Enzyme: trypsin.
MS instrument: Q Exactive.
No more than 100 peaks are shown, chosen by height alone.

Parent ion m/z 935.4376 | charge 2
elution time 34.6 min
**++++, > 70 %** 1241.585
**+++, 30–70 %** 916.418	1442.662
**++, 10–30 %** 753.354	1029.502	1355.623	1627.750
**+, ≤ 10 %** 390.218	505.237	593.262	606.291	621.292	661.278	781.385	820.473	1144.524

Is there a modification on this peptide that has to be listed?
The answer is no.

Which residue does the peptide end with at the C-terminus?
Residue: arginine (R).

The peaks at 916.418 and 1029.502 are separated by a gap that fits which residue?
A gap of 113.084 fits leucine or isoleucine (L/I), residue mass 113.084.

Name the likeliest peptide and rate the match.
EIGQSNPDIYFTDSAGR
Estimated confidence: 99%

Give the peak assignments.
505.237 (y5), 606.291 (y6), 753.354 (y7), 916.418 (y8), 1029.502 (y9), 1144.524 (y10), 1241.585 (y11), 621.292 (y11^2), 1355.623 (y12), 1442.662 (y13), 1627.750 (y15)

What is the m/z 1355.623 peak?
The peak at m/z 1355.623 is the ion y12, which here means the last 12 residues (NPDIYFTDSAGR), charge 1+.

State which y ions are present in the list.
y5, y6, y7, y8, y9, y10, y11, y12, y13 and y15.